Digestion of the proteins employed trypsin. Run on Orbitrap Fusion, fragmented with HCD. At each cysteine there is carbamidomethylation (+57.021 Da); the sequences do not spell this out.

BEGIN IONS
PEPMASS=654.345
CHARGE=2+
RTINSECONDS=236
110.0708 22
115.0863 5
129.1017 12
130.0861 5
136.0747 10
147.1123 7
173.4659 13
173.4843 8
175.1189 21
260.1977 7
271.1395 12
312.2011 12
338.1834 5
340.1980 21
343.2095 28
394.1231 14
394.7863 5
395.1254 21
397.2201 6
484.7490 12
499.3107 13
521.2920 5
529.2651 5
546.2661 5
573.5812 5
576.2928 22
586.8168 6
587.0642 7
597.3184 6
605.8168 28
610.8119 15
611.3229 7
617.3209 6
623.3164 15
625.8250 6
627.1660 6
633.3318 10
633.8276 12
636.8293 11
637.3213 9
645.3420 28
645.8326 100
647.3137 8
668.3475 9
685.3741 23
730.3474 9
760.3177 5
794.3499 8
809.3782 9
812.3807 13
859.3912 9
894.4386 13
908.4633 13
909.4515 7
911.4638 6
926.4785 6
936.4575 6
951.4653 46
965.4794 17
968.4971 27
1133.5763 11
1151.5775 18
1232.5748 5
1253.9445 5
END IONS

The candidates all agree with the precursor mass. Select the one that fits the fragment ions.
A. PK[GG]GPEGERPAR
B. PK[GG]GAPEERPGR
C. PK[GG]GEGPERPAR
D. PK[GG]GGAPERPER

Answer A: PK[GG]GPEGERPAR. b and y ions matched: 14 for A, 8 for B, 12 for C and 8 for D.

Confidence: near certain
Peak labels: [(175.12, "y(1)"), (343.21, "y(3)"), (499.31, "y(4)"), (685.37, "y(6)"), (911.46, "y(8)"), (968.50, "y(9)"), (484.75, "y(9)++"), (605.82, "y(10)++"), (340.20, "b(2)"), (397.22, "b(3)"), (623.32, "b(5)"), (809.38, "b(7)"), (965.48, "b(8)"), (1133.58, "b(10)"), (611.32, "y(5)-NH3"), (668.35, "y(6)-NH3"), (894.44, "y(8)-NH3"), (951.47, "y(9)-NH3"), (312.20, "a(2)"), (645.34, "prec-H2O++"), (645.83, "prec-NH3++")]